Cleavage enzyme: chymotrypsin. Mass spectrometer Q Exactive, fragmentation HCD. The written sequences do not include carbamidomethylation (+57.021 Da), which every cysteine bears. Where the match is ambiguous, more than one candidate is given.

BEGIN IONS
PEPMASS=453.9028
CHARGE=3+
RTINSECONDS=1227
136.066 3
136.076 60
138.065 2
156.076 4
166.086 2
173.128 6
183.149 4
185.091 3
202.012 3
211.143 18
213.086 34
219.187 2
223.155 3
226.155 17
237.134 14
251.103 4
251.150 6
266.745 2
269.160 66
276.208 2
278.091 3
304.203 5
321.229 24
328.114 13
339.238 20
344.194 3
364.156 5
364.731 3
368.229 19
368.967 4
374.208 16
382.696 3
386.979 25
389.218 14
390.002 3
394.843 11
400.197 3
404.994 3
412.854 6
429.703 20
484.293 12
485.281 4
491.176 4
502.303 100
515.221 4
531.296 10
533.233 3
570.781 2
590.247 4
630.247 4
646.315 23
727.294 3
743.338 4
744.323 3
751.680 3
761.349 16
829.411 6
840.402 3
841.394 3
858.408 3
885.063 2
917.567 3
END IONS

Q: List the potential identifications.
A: {"KPLYPDDYVHI": 0.99}

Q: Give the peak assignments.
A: b4 502.303, y2 269.160, imm. Y 136.076, internal-PD 213.086, b3-H2O 321.229, y5 646.315, b3 339.238, y7++ 429.703, y3 368.229, internal-PL 211.143, b2 226.155, internal-PLY 374.208, y6 761.349, internal-VH 237.134, internal-PDD 328.114, b4-H2O 484.293, y4 531.296, y2-H2O 251.150, b7 829.411, y6-H2O 743.338, internal-PL-CO 183.149, b4-NH3 485.281, internal-YPDD 491.176, internal-PDDYV 590.247, y7 858.408, internal-YVH 400.197, internal-PD-CO 185.091

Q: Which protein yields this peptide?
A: ADAMTS-like protein 2 (Adamtsl2, Q7TSK7), residues 133 to 143.

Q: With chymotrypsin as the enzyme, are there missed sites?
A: 2 found, after L3 and Y8.

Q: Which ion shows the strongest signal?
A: The peak at m/z 502.303 is the ion b4, which here means the first 4 residues (KPLY), charge 1+.

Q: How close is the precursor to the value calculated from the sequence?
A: The computed m/z is 453.9030; the error is therefore -0.4 ppm.